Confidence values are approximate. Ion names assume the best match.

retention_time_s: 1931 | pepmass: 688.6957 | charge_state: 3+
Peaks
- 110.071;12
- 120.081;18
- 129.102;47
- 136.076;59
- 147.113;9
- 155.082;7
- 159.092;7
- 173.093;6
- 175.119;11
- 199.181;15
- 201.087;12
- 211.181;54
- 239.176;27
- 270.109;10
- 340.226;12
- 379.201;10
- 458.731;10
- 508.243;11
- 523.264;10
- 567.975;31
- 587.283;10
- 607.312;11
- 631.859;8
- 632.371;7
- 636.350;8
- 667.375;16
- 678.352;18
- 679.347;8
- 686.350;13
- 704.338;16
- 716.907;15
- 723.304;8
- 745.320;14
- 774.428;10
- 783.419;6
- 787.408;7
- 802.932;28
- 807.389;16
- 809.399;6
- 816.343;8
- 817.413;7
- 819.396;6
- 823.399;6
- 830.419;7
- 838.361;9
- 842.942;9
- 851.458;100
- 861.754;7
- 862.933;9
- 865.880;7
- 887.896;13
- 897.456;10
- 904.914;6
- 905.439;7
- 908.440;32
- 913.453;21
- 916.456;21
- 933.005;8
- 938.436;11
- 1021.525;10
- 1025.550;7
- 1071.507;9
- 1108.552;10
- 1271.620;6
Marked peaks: 147.113 [y1+ +K], 379.201 [y3+ +TM], 508.243 [y4+ +E], 607.312 [y5+ +V], 678.352 [y6+ +A], 807.389 [y7+ +E], 908.440 [y8+ +T], 1021.525 [y9+ +I], 1108.552 [y10+ +S], 1271.620 [y11+ +Y], 862.933 [y15++], 913.453 [y16++ +T], 239.176 [b2+ +[Delta:H(2)C(2)]-LV], 340.226 [b3+ +T], 129.102 [y1-H2O+], 1025.550 [b9-H2O+], 211.181 [a2+], 704.338 [PNKNYS internal], 136.076 [immonium Y]
Interpretation: [Delta:H(2)C(2)]-LVTPNKNYSITEAVETMK [0.85]
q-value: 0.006
Source protein: Large ribosomal subunit protein uL1 (rplA, B2UQY5)
Protein positions: 15-32
Species: Akkermansia muciniphila
Neutral mass: 2063.065 Da
Order not shown by the fragments: L1-V2, P4-N7, T16-M17

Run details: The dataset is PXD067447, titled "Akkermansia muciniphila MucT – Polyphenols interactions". The material is from Akkermansia muciniphila ATCC BAA-835. Recorded for this sample: strain: MucT (ATCC BAA-835); material: cells; medium: basal medium; treatment: vehicle control; time: 21 h. Proteins were subjected to digestion with trypsin. The measurements used Orbitrap Exploris 480 as the mass spectrometer and HCD for fragmentation.